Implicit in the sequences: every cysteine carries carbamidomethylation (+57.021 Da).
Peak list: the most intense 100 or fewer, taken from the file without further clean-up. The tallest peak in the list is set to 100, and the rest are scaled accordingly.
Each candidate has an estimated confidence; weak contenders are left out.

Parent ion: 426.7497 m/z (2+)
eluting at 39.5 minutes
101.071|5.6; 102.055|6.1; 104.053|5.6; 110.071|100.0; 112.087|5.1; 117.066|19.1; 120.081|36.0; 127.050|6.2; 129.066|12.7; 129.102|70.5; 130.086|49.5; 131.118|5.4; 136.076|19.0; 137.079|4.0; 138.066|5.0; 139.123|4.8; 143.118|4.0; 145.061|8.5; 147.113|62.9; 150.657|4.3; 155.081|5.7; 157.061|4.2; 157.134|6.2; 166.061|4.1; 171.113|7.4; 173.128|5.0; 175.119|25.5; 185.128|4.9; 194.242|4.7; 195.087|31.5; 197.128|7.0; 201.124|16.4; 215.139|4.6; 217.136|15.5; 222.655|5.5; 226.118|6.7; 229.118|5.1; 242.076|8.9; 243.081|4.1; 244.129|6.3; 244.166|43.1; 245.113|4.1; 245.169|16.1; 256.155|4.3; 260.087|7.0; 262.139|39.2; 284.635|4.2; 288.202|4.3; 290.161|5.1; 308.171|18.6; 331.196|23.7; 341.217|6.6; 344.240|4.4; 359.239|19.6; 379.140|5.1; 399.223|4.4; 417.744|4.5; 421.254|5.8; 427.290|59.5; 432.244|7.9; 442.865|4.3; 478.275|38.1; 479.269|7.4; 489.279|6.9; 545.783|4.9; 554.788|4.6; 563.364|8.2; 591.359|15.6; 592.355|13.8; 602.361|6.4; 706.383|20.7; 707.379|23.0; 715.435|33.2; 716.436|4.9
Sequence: HGLLGIDK
Est. probability: 99%
Modifications: none
Calculated monoisotopic mass: 851.4865 Da
Error: -1.9 ppm
From protein: Autophagy-related protein 2 homolog B (Atg2b, Q80XK6)
Residues: 1856-1863
Organism: Mus musculus
Residues whose order the peaks leave open: none
Matched peaks: y1 (147.113) | y2 (262.139) | y4 (432.244) | y7 (715.435) | b2 (195.087) | b3 (308.171) | b4 (421.254) | b5 (478.275) | b6 (591.359) | b7 (706.383) | y1-H2O (129.102) | y1-NH3 (130.086) | y2-H2O (244.129) | y2-NH3 (245.113) | b3-H2O (290.161) | a6 (563.364) | precursor-H2O 2+ (417.744) | internal GL-CO (143.118) | internal GL (171.113) | internal ID-CO (201.124) | internal ID (229.118) | internal GLLG (341.217) | internal LGID (399.223) | Imm-H (110.071) | y7 M+1 (716.436)

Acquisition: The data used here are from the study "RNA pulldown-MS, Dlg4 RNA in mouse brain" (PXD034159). Sample organism: Mus musculus. Recorded for this sample: material: brain lysate; extract: RNA pulldown eluate (biotin elution). Proteins were subjected to digestion with trypsin. Mass spectrometer: Q Exactive HF.